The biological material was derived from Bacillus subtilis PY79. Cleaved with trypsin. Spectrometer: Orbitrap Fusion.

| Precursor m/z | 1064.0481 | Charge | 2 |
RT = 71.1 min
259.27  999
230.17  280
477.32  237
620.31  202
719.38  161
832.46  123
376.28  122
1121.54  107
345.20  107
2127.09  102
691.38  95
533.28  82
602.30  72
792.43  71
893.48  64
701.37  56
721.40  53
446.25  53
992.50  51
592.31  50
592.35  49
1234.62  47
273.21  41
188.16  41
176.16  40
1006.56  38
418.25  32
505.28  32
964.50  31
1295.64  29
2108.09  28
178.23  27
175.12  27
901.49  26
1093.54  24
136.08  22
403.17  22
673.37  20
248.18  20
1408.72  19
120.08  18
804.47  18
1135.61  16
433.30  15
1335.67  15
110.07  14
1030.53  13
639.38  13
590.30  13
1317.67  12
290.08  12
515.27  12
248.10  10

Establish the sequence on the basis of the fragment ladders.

From precursor m/z 1064.0481 and charge 2+, the neutral mass comes to 2126.082 Da.

y series (read from the C-terminus; start 19.018, water plus a proton):
y1 376.28: +357.26 = K(+229.16)
y2 477.32: +101.04 = T
y3 592.35: +115.03 = D
y4 721.40: +129.05 = E
y5 792.43: +71.03 = A
y6 893.48: +101.05 = T
y7 1006.56: +113.08 = L/I
y8 1135.61: +129.05 = E
y9 1295.64: +160.03 = C(+57.02)
y10 1408.72: +113.08 = L/I
From the last y ion up to MH+: 718.37 = a gap (residues unknown)

The b ladder begins at 1.007 (a proton) and is read from the N-terminus:
b1 345.20: +344.19 = D with the terminal +229.16
b2 446.25: +101.05 = T
b3 533.28: +87.03 = S
b4 620.31: +87.03 = S
b5 719.38: +99.07 = V
b6 832.46: +113.08 = L/I
b7 992.50: +160.04 = C(+57.02)
b8 1121.54: +129.04 = E
b9 1234.62: +113.08 = L/I
b10 1335.67: +101.05 = T

Match = [+229.1629]-DTSSVLC[+57.0215]ELTAEDTK[+229.1629], mass (calc.) = 2126.082 Da. The mass differences alone cannot distinguish L from I.

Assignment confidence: 99%
Labelled peaks:
- tag ion, 230.17
- int(C[+57.0215]E), 290.08
- b1+, 345.20
- y1+, 376.28
- int(LC[+57.0215]E), 403.17
- a2+, 418.25
- b2+, 446.25
- y2+, 477.32
- a3+, 505.28
- b3-H2O+, 515.27
- b3+, 533.28
- a4+, 592.31
- y3+, 592.35
- b4-H2O+, 602.30
- b4+, 620.31
- a5+, 691.38
- b5-H2O+, 701.37
- b5+, 719.38
- y4+, 721.40
- y5+, 792.43
- a6+, 804.47
- b6+, 832.46
- y6+, 893.48
- a7+, 964.50
- b7+, 992.50
- y7+, 1006.56
- a8+, 1093.54
- b8+, 1121.54
- y8+, 1135.61
- b9+, 1234.62
- y9+, 1295.64
- b10-H2O+, 1317.67
- b10+, 1335.67
- y10+, 1408.72
- p+, 2127.09